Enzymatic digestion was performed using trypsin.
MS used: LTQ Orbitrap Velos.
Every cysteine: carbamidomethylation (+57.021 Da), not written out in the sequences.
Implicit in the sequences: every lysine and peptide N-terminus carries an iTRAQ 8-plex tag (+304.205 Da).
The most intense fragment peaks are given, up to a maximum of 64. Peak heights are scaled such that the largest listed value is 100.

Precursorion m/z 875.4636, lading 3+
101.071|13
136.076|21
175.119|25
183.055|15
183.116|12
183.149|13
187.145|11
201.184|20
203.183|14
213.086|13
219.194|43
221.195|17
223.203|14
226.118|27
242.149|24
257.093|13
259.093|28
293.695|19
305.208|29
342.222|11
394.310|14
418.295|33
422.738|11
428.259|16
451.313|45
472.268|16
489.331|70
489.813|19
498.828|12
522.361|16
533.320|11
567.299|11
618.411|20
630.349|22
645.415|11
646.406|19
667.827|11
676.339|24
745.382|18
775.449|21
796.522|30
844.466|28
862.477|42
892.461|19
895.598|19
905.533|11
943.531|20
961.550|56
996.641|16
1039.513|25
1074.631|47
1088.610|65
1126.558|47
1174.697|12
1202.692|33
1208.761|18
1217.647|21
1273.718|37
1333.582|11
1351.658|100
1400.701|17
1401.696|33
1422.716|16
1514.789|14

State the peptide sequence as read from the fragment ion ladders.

For the precursor at m/z 875.4636 in charge state 3+, the neutral mass is 2623.369 Da.

With water plus a proton (19.018) as the starting point, the y ladder from the C-terminus reads:
y1 175.119: +156.101 = R
y(n) 428.259: +253.140 = a gap that could be P + R
y(n) 630.349: +202.090 = a gap that could be A + M, or T + T
y(n) 745.382: +115.033 = D
y(n) 892.461: +147.079 = F
y(n) 1039.513: +147.052 = F
y(n) 1126.558: +87.045 = S
y(n) 1351.658: +225.100 = a gap that could be P + Q
From the end of the y ladder to the whole peptide (MH+): 1272.72 = a stretch that the mass alone does not identify

b ladder, starting at 1.007 for a proton, read from the N-terminus:
b2 533.320: +532.313 = a gap that could be D + L/I, or E + V, or M + P, after taking off the terminal +304.21
b3 646.406: +113.086 = L/I
b4 775.449: +129.043 = E
b5 862.477: +87.028 = S
b6 961.550: +99.073 = V
b7 1074.631: +113.081 = L/I
b8 1202.692: +128.061 = Q
b9 1273.718: +71.026 = A

Partial sequence: [532.313 Da]LESVLQA[225.100 Da]SFFD[202.090 Da][253.140 Da]R. Mass does not tell L from I, so L stands for either.

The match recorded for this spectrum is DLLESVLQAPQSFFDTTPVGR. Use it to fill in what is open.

The gap of 532.313 is [+304.2054]-DL, calculated 532.316.
The gap of 225.100 is PQ, calculated 225.111.
The gap of 202.090 is TT, calculated 202.095.
The gap of 253.140 is PVG, calculated 253.143.
Total: 2623.380 Da calculated, 2623.369 Da from the precursor.

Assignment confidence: 98%
Ion assignments: 101.071 Imm-Q; 175.119 y1; 226.118 PQ internal; 242.149 LQ internal; 428.259 y4; 533.320 b2; 618.411 a3; 630.349 y6; 646.406 b3; 667.827 y12-NH3++; 676.339 y12++; 745.382 y7; 775.449 b4; 844.466 b5-H2O; 862.477 b5; 892.461 y8; 943.531 b6-H2O; 961.550 b6; 1039.513 y9; 1074.631 b7; 1126.558 y10; 1174.697 a8; 1202.692 b8; 1273.718 b9; 1351.658 y12; 1422.716 y13